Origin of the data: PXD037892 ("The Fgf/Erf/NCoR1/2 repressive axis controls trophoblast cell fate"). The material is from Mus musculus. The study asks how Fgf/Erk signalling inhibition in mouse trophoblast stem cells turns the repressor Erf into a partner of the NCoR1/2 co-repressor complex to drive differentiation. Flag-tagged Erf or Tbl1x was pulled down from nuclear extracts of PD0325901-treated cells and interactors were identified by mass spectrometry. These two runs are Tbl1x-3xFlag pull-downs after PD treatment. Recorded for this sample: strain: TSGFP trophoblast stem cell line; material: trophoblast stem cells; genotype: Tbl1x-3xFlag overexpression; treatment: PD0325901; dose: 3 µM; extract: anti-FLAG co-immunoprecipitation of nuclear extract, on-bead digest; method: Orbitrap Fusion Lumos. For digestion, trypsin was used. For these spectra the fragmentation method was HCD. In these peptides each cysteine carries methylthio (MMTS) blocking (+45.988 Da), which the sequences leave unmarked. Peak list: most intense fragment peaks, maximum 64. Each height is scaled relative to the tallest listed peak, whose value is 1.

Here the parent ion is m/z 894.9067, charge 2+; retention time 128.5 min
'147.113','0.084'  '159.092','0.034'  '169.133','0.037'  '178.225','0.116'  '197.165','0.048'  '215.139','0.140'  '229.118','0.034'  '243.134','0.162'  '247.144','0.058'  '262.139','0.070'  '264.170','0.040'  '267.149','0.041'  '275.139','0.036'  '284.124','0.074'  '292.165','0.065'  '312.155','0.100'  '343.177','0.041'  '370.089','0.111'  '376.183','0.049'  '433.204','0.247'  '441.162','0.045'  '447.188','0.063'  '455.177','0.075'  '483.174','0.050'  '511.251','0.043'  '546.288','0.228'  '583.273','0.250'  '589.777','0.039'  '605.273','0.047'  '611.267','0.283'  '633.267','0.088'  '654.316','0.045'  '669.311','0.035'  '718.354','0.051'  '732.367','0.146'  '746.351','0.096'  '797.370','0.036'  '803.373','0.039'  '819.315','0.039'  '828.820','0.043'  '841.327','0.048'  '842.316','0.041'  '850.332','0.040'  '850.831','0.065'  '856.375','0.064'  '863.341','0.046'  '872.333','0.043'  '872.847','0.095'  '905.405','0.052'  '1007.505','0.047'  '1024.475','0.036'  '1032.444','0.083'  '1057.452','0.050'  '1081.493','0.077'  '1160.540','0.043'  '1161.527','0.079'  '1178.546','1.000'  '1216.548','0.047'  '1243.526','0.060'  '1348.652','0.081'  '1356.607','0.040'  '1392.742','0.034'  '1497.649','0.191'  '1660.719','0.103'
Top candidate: KYCGLPGEYWLGNDK
Assignment confidence: confident, 99%
Modified residues: only the fixed ones
Elemental formula: C81H117N19O23S2
Precursor error: -1.3 ppm
From protein: Fibrinogen beta chain (Fgb, Q8K0E8)
Residues the ladder does not order: G4-L5, E8-Y9
Fragment assignments: y10 = 1178.546, b5 = 611.267, a5 = 583.273, y4 = 433.204, y5 = 546.288, y13 = 1497.649, y6 = 732.367, internal-YCG = 370.089, y14 = 1660.719, internal-PGEYWL = 746.351, internal-PGEYW = 633.267, y1 = 147.113, y12 = 1348.652, y10-NH3 = 1161.527, y9 = 1081.493, internal-PGE = 284.124, y2 = 262.139, b2 = 292.165, internal-PGEY = 447.188, b10 = 1243.526, internal-YCGL = 483.174, b9 = 1057.452, y3 = 376.183, b3 = 441.162, y10-H2O = 1160.540, b11 = 1356.607, a2 = 264.170, y10²⁺ = 589.777, y8 = 1024.475, b2-NH3 = 275.139, immonium W = 159.092